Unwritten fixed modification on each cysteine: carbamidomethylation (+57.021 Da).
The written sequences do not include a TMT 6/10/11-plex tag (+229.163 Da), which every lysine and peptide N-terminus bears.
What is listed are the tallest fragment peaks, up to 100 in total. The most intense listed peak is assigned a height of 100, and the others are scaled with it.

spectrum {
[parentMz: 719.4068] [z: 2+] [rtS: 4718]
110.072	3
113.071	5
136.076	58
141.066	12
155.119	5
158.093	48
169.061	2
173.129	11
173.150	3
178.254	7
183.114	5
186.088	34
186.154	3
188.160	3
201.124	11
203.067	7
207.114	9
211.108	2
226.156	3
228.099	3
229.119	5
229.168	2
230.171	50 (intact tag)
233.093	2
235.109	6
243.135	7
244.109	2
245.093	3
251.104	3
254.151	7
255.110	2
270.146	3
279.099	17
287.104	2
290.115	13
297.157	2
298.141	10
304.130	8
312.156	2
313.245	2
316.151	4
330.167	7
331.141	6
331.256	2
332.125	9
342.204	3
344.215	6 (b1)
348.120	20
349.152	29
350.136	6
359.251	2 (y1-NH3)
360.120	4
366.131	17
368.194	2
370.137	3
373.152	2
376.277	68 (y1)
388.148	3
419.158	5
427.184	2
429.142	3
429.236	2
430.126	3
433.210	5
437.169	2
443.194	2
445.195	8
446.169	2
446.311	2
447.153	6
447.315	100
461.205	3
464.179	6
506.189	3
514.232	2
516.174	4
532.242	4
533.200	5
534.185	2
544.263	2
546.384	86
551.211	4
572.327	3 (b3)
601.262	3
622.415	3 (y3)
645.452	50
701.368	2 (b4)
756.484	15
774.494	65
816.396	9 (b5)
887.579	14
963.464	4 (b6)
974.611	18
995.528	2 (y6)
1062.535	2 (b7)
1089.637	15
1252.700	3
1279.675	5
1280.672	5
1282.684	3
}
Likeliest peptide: NVEEDFVK, 75% or none of these, 25%
Measured neutral mass: 1436.799 Da

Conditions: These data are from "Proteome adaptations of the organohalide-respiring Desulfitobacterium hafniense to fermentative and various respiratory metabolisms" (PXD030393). The sample material stems from Desulfitobacterium hafniense DCB-2. Recorded for this sample: strain: DCB-2; material: cells; extract: OFF-Gel peptide fraction; fraction: 01. Cleavage enzyme: trypsin. Setup: Orbitrap Fusion Lumos, HCD.